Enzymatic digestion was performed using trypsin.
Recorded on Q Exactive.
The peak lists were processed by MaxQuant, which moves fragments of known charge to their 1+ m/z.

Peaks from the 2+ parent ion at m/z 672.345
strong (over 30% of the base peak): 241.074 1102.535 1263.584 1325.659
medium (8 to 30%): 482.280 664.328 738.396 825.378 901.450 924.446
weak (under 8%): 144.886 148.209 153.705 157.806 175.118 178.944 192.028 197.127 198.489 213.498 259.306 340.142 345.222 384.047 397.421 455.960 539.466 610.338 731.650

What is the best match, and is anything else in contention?
QLNSYQQHAVR (almost certain, 99%)

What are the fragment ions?
175.118 -> y1, 345.222 -> y3, 482.280 -> y4, 610.338 -> y5, 738.396 -> y6, 901.450 -> y7, 1102.535 -> y9

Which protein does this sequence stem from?
Putative ion channel POLLUX-like 1 (At5g02940, Q8VZM7), residues 276 to 286 (other genes whose proteins hold it: 3).

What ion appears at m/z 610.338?
It is y5 at m/z 610.338: the last 5 residues (QHAVR), charge 1+.

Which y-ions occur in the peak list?
y1, y3, y4, y5, y6, y7 and y9.